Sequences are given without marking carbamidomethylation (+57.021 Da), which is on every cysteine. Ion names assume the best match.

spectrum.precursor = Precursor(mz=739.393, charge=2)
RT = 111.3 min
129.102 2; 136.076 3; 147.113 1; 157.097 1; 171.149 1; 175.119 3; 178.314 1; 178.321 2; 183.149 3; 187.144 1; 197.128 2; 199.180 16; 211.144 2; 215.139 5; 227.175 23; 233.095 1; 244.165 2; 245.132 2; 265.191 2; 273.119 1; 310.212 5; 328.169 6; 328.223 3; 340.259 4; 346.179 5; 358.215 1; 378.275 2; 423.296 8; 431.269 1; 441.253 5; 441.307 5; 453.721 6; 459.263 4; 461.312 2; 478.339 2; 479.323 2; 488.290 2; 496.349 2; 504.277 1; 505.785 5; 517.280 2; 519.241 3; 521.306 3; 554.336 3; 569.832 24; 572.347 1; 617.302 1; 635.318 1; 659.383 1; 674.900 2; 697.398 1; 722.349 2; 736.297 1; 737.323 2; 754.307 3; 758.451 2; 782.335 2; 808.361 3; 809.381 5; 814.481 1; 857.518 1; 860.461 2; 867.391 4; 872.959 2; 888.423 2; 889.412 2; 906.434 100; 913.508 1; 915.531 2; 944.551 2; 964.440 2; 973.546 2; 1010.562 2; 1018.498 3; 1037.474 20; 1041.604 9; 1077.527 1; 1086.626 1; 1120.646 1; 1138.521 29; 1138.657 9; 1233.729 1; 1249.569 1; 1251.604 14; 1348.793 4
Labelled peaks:
175.119 → y1
504.277 → y4
635.318 → y5
722.349 → y6
809.381 → y7
906.434 → y8
453.721 → y8 2+
1037.474 → y9
519.241 → y9 2+
1138.521 → y10
1251.604 → y11
227.175 → b2
340.259 → b3
441.307 → b4
572.347 → b5
617.302 → y5-H2O
888.423 → y8-H2O
889.412 → y8-NH3
423.296 → b4-H2O
554.336 → b5-H2O
199.180 → a2
187.144 → int. LT-CO
197.128 → int. LT-H2O
215.139 → int. LT
233.095 → int. TM
310.212 → int. LLT-H2O
328.169 → int. LTM-H2O
328.223 → int. LLT
346.179 → int. LTM
459.263 → int. LLTM
Top candidate: LLLTMPSSMSIER 0.50; alternatively LLLTMPSSMSLER 0.50
The I/L forms fit the peaks equally well.

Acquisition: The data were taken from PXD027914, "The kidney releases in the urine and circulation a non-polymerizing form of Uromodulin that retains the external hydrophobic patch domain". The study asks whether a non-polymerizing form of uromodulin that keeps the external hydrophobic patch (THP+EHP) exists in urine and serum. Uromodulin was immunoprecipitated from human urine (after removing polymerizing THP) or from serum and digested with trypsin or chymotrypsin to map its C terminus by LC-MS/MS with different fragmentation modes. Sample conditions: organism: Homo sapiens; method: Orbitrap Fusion Lumos, trypsin digest, EThcD. The protease used was trypsin. These are HCD spectra.